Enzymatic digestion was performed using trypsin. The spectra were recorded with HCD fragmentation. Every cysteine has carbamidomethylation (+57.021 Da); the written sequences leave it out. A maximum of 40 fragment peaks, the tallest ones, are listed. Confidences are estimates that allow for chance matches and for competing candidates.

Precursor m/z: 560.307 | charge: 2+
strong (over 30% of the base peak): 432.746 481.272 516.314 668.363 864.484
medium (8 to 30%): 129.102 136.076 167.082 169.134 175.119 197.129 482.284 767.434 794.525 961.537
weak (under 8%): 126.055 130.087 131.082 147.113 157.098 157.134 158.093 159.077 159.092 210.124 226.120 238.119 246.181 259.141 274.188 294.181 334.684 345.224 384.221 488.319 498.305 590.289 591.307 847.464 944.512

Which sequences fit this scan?
ASPPVWHAVR
Reliability: high, 99%
Not ruled out: none found

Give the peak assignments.
mz,ion
131.082,a2
158.093,y1-NH3
159.077,b2
159.092,imm W
169.134,internal PV-CO
175.119,y1
197.129,internal PV
238.119,b3-H2O
274.188,y2
294.181,internal PPV
334.684,y5^2
345.224,y3
384.221,y6^2
432.746,y7^2
481.272,y8^2
482.284,y4
591.307,internal PVWHA
668.363,y5
767.434,y6
847.464,y7-NH3
864.484,y7
944.512,y8-NH3
961.537,y8

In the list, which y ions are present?
y1, y2, y3, y4, y5, y6, y7 and y8.

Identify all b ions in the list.
b2.